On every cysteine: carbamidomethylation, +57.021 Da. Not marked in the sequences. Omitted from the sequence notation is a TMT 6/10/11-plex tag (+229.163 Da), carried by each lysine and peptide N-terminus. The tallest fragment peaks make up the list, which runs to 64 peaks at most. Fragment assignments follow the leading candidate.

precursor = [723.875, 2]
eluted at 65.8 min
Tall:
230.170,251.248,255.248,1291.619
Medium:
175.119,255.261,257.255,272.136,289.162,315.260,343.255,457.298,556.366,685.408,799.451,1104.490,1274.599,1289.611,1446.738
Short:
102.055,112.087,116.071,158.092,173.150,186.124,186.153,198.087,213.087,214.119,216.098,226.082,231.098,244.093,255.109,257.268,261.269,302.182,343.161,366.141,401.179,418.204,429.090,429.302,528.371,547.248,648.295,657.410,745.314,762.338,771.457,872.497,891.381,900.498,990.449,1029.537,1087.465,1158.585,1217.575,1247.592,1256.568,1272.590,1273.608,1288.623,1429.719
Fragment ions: 175.119 (y1 +R), 289.162 (y2 +N), 418.204 (y3 +E), 547.248 (y4 +E), 648.295 (y5 +T), 762.338 (y6 +N), 891.381 (y7 +E), 990.449 (y8 +V), 1104.490 (y9 +N), 343.255 (b1 +I), 457.298 (b2 +N), 556.366 (b3 +V), 685.408 (b4 +E), 799.451 (b5 +N), 900.498 (b6 +T), 1029.537 (b7 +E), 1158.585 (b8 +E), 158.092 (y1-17), 272.136 (y2-17), 401.179 (y3-17), 745.314 (y6-17), 1087.465 (y9-17), 315.260 (a1), 429.302 (a2), 528.371 (a3), 657.410 (a4), 771.457 (a5), 1446.738 (p), 343.161 (internal-NVE), 102.055 (E immonium), 112.087 (R-17 immonium), 230.170 (cleaved tag)
First choice: INVENTEENR [99%]
Matched intensity: 52%

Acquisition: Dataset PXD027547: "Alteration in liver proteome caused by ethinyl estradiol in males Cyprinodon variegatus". The sample was sourced from Cyprinodon variegatus. The sample: run type: fraction series; material: liver; sex: male; TMT mix: 5 ethinyl estradiol 100 ng/L pools and 5 solvent control (DMSO) pools; time: 7 days exposure. Protein cleavage by trypsin. For these measurements the instrument was LTQ Orbitrap Elite.